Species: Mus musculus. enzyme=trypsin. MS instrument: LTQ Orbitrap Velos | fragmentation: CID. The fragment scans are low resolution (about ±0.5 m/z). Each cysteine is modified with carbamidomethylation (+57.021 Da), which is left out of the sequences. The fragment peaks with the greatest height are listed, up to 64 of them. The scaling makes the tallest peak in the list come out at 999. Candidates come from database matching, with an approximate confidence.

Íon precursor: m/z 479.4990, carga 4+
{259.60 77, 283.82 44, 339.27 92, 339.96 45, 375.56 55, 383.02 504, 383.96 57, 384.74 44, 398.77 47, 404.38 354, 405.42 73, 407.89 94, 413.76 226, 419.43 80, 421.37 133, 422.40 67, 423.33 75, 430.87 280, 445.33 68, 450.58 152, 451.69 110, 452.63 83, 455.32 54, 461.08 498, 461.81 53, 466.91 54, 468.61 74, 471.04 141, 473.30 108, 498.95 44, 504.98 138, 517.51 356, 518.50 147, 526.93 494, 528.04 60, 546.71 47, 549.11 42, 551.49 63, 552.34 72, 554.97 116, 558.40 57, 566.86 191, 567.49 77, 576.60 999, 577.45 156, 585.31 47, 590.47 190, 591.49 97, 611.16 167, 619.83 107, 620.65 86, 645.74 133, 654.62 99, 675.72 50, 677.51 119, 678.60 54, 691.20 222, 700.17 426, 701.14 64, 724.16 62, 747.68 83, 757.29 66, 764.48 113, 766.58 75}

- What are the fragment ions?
  y3 = 404.38 | y4 = 517.51 | y5 = 677.51 | y5++ = 339.27 | y6 = 764.48 | y6++ = 383.02 | b5++ = 283.82 | b7 = 766.58 | b10++ = 526.93 | b11++ = 576.60 | b13++ = 700.17 | b12-H2O++ = 611.16 | b13-H2O++ = 691.20 | b14-H2O++ = 747.68 | y3 13C = 405.42 | y4 13C = 518.50 | y5 13C = 678.60

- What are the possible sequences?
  {"VHLTDAEKSAVSCLWAK": 0.98}

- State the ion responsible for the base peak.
  m/z 576.60 is assigned as b11++, that is, the first 11 residues (VHLTDAEKSAV), charge 2+.

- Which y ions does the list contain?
  y3, y4, y5 and y6.